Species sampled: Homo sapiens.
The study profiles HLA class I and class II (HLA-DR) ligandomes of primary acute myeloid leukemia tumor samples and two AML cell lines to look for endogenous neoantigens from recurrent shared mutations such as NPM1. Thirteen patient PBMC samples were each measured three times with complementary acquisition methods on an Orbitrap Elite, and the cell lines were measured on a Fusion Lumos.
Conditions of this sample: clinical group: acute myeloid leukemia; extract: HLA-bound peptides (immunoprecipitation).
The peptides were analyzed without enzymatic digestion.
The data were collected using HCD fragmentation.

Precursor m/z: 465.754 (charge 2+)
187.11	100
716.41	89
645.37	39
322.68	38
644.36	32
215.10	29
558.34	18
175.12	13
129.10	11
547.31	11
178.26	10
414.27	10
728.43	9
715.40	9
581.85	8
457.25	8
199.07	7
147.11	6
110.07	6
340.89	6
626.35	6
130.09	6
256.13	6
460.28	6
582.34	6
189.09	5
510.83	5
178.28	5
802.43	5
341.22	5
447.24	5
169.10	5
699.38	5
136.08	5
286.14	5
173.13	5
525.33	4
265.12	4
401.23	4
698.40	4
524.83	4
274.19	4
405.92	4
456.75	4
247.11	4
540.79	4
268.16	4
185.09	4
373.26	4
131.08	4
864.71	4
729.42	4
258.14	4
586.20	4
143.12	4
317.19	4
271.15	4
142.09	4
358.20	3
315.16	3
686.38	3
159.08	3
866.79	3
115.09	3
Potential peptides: {"DVASGQVVR": "very high, 98%"}
Modified residues: none
Theoretical neutral mass: 929.4930 Da
Share of listed intensity explained: 50%
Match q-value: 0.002
Protein match: WD repeat domain-containing protein 83 (WDR83, Q9BRX9)
Protein positions: 95-103
Precursor neutral mass: 929.493 Da
Order not shown by the fragments: D1-V2, G5-Q6
Annotated peaks: 131.08 -> internal AS-CO, 159.08 -> internal AS, 175.12 -> y1, 187.11 -> a2, 215.10 -> b2, 258.14 -> a3, 274.19 -> y2, 286.14 -> b3, 373.26 -> y3, 456.75 -> parent-H2O(2+), 558.34 -> y5, 645.37 -> y6, 698.40 -> y7-H2O, 699.38 -> y7-NH3, 716.41 -> y7
Looks chimeric with: ESAPSALEK (2+, m/z 466.24): 147.11 -> y1, 460.28 -> y4, 547.31 -> y5, 644.36 -> y6, 715.40 -> y7, 802.43 -> y8